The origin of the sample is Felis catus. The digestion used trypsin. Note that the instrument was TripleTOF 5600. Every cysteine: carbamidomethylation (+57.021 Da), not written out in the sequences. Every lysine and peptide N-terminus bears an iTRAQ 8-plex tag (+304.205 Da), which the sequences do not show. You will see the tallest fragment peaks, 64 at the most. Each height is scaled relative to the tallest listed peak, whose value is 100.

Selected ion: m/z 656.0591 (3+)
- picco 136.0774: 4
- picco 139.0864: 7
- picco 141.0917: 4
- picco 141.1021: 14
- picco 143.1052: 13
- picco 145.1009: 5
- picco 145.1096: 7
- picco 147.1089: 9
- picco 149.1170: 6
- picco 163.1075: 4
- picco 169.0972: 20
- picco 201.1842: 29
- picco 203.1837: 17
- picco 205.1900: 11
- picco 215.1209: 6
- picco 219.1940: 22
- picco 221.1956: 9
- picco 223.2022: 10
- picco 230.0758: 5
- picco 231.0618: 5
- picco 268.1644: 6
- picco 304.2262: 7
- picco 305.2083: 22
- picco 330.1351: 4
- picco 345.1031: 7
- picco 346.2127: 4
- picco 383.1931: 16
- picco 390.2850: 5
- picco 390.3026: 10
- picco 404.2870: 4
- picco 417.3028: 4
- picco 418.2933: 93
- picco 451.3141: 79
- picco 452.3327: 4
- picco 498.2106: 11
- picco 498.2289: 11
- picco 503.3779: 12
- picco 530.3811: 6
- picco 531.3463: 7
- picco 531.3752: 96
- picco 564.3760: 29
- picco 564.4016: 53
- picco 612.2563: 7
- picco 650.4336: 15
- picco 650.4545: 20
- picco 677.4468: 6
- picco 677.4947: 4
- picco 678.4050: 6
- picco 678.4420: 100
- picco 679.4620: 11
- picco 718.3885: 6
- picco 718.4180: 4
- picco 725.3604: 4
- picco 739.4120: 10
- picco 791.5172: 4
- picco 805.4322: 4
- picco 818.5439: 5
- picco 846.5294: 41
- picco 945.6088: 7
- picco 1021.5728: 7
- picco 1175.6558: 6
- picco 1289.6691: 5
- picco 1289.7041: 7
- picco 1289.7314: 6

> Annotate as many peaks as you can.
451.31 = y1; 564.40 = y2; 677.49 = y3; 791.52 = y4; 1021.57 = y6; 718.42 = y10^2+; 418.29 = b1; 531.38 = b2; 678.44 = b3; 846.53 = b5; 945.61 = b6; 1175.66 = b8; 1289.70 = b9; 390.30 = a1; 503.38 = a2; 650.45 = a3; 141.10 = internal PA-CO; 169.10 = internal PA; 230.08 = internal DN; 268.16 = internal PAV; 345.10 = internal DDN; 612.26 = internal PAVDDN; 305.21 = cleaved tag

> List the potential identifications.
LLFPAVDDNLLK
Confidence: 0.99

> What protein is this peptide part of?
DNA topoisomerase 2 (TOP2B, A0ABI7X2W7), residues 835 to 846.